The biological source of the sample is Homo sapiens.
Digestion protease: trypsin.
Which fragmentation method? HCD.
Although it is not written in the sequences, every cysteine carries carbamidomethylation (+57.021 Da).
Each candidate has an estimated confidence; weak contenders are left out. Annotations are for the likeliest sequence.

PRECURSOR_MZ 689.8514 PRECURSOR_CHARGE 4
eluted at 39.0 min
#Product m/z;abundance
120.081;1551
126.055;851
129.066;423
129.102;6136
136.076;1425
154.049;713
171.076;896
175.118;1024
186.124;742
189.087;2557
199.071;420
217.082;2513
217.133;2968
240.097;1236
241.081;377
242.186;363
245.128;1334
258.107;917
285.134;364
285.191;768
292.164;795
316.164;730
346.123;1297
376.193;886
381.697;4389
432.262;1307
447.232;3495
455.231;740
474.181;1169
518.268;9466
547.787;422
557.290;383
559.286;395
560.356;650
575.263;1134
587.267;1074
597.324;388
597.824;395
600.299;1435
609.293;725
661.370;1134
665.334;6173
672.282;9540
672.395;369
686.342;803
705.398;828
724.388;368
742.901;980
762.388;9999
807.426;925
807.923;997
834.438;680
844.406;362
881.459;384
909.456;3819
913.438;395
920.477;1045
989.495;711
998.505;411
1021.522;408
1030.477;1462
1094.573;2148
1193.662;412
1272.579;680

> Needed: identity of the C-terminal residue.
R, that is, arginine.

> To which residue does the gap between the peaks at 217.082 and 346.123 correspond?
The residue matching the gap of 129.041 is glutamate (E), residue mass 129.043.

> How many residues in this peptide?
Length: 24 residues.

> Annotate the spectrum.
120.081 -> imm(F) | 136.076 -> imm(Y) | 175.118 -> y(1) | 186.124 -> internal GK | 189.087 -> a(2) | 199.071 -> b(2)-18 | 217.082 -> b(2) | 240.097 -> internal EQ-18 | 242.186 -> internal LK | 245.128 -> y(2)-17 | 258.107 -> internal EQ | 285.191 -> internal KVG | 292.164 -> internal YK | 316.164 -> internal PFA | 346.123 -> b(3) | 376.193 -> y(3) | 381.697 -> y(7)(2+) | 432.262 -> internal VGKF | 447.232 -> y(4) | 455.231 -> y(8)(2+) | 474.181 -> b(4) | 518.268 -> y(5) | 547.787 -> y(10)(2+) | 587.267 -> b(5) | 597.324 -> y(11)(2+) | 597.824 -> y(11)(2+) 13C | 661.370 -> y(12)(2+) | 665.334 -> y(6) | 742.901 -> y(13)(2+) | 762.388 -> y(7) | 807.426 -> y(14)(2+) | 807.923 -> y(14)(2+) 13C | 844.406 -> b(7) | 909.456 -> y(8) | 989.495 -> b(17)-17(2+) | 1021.522 -> y(18)(2+) | 1030.477 -> b(9) | 1094.573 -> y(10) | 1272.579 -> b(11)

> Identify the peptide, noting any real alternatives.
SEEQLKEEGIEYKVGKFPFAANSR
Match confidence: 0.99

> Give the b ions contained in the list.
b2, b3, b4, b5, b7, b9 and b11.